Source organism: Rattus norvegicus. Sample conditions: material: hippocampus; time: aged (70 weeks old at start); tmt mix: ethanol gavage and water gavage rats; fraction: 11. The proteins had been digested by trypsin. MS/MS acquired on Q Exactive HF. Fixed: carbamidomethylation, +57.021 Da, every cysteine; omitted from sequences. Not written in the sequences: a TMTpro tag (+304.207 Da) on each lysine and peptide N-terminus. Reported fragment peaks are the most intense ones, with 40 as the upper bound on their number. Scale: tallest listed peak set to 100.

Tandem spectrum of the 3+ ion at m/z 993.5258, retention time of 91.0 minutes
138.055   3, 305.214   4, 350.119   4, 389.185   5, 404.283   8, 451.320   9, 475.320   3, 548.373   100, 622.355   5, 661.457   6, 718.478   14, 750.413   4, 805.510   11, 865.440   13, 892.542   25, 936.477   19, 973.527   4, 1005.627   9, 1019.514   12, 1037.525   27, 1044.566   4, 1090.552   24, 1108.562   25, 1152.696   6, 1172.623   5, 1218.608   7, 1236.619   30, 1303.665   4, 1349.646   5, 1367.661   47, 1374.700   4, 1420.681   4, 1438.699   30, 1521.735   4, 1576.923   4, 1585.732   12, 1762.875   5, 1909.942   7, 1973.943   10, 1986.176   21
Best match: VAM(ox)QDATAQMAM(ox)LQFISSGLPK
Conf.: 99%
Next best: none close
Theoretical neutral mass: 2977.5572 Da | Error: -0.6 ppm | Matched intensity: 95% | Bond coverage: 20 of 21 | From protein: Aconitate hydratase, mitochondrial (Aco2, Q9ER34) | Location: 96-117
Peaks accounted for:
m/z 451.320: y1
m/z 548.373: y2
m/z 661.457: y3
m/z 718.478: y4
m/z 805.510: y5
m/z 892.542: y6
m/z 1005.627: y7
m/z 1152.696: y8
m/z 404.283: b1
m/z 475.320: b2
m/z 622.355: b3
m/z 750.413: b4
m/z 865.440: b5
m/z 936.477: b6
m/z 1037.525: b7
m/z 1108.562: b8
m/z 1236.619: b9
m/z 1367.661: b10
m/z 1438.699: b11
m/z 1585.732: b12
m/z 1973.943: b15
m/z 973.527: b7-CH4SO
m/z 1019.514: b7-H2O
m/z 1044.566: b8-CH4SO
m/z 1090.552: b8-H2O
m/z 1172.623: b9-CH4SO
m/z 1218.608: b9-H2O
m/z 1303.665: b10-CH4SO
m/z 1349.646: b10-H2O
m/z 1374.700: b11-CH4SO
m/z 1420.681: b11-H2O
m/z 1521.735: b12-CH4SO
m/z 1762.875: b14-CH4SO
m/z 1909.942: b15-CH4SO
m/z 350.119: internal-MAM(ox)
m/z 389.185: internal-M(ox)LQ
m/z 305.214: cleaved tag